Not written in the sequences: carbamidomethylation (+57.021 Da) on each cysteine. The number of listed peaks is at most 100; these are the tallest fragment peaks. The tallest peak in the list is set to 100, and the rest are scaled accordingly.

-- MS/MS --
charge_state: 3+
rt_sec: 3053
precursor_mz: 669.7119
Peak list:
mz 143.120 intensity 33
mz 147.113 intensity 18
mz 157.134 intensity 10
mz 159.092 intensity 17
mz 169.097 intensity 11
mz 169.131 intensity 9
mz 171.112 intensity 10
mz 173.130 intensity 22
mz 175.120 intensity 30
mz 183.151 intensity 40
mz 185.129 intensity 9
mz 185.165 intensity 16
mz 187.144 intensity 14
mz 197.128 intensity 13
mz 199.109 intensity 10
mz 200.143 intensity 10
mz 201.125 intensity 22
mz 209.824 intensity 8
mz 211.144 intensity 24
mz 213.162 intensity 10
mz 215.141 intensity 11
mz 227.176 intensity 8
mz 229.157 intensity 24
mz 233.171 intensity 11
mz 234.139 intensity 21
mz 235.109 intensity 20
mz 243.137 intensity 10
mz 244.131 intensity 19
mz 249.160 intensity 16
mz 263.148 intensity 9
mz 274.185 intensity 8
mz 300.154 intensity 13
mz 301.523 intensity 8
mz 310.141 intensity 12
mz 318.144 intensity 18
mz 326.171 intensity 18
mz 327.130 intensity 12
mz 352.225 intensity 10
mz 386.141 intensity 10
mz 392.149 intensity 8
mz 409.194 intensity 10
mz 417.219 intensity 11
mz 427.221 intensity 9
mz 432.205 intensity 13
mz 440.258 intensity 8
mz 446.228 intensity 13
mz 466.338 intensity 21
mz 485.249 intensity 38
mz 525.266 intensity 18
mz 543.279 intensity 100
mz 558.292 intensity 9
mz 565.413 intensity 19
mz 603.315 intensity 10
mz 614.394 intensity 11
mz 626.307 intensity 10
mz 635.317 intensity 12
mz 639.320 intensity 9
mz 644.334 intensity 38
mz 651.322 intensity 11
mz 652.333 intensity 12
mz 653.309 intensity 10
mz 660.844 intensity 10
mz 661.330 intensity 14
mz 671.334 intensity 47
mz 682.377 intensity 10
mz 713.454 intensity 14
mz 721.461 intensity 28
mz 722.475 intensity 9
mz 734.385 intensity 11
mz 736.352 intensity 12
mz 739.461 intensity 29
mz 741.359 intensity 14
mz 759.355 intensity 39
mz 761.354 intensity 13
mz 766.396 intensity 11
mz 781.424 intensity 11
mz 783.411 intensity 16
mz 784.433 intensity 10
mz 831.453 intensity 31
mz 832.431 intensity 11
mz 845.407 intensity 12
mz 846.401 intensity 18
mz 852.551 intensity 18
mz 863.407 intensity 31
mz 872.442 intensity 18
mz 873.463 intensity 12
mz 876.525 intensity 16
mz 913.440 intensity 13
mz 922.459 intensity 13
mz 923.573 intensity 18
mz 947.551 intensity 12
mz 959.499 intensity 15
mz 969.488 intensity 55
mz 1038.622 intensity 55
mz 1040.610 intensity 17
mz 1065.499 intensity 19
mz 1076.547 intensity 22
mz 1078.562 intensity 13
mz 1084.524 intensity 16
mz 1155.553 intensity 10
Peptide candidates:
1. K(me)IPIVSSLADPLDTPPDSK (0.90)
Calculated monoisotopic mass: 2006.0936 Da
Bonds covered: 12 of 18
Order not fixed by the main ion series: K1-I4, P16-S18
Ions assigned:
ion	m/z
y1	147.113
y4	446.228
y5	543.279
y6	644.334
y7	759.355
y8	872.442
y9	969.488
y9(2+)	485.249
y10	1084.524
y11	1155.553
b4	466.338
b5	565.413
b7	739.461
b8	852.551
b10	1038.622
y5-H2O	525.266
y6-H2O	626.307
b7-H2O	721.461
internal-LAD	300.154
internal-PPD	310.141
internal-DPL	326.171
internal-PLDT	427.221

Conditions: Organism of origin: Homo sapiens. The protease here was trypsin. How were the spectra acquired? On Q Exactive HF, using HCD.